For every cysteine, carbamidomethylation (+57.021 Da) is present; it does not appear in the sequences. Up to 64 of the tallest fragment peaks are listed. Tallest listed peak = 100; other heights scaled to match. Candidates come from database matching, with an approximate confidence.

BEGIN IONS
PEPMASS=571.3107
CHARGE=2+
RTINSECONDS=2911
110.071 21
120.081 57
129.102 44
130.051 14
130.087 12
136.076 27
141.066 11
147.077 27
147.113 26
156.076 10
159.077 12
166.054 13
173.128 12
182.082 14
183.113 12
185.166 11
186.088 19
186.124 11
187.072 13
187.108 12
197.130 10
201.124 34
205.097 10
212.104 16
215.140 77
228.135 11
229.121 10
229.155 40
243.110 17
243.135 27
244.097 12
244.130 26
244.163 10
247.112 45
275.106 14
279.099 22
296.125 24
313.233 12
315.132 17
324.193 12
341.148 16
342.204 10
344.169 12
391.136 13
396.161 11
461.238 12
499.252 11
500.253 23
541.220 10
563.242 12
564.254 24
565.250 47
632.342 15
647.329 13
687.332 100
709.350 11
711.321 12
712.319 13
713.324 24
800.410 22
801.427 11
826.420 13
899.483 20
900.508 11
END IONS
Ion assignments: 687.332 [y6] | 215.140 [a2] | 129.102 [y1-18] | 243.135 [b2] | 147.113 [y1] | 800.410 [y7] | 899.483 [y8] | 315.132 [ENA internal] | 341.148 [PEN internal] | 344.169 [y6^2] | 324.193 [b3-18] | 130.087 [y1-17] | 461.238 [y4] | 342.204 [b3]
Suggested sequence: EIVLPENAEK (prob. 99%)
Modified residues: none; Molecular formula: C50H84N12O18; Theoretical neutral mass: 1140.6027 Da; Precursor error: +3.7 ppm; Bond coverage: 5 of 9; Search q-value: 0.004; From protein: Cell division cycle 5-like protein isoform X1 (cdc5l, A0AC58HMF3); Taxon: Danio rerio; Precursor neutral mass: 1140.607 Da; Specificity: one end was not made by the enzyme; Order not fixed by the main ion series: E1-I2, P5-E6, N7-E9

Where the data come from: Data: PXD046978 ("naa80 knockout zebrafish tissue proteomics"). Species sampled: Danio rerio. Tissue lysis in NP-40 buffer, reduction/alkylation, protein aggregation capture on magnetic beads, trypsin/LysC digestion, C18 desalting; nanoLC 50 cm C18, 195 min gradient, Orbitrap Exploris 480 DDA Top15 HCD. The sample: material: gut; genotype: wild type. Protease for the digest: trypsin. Mass spectrometer: Orbitrap Exploris 480. Fragmentation method: HCD.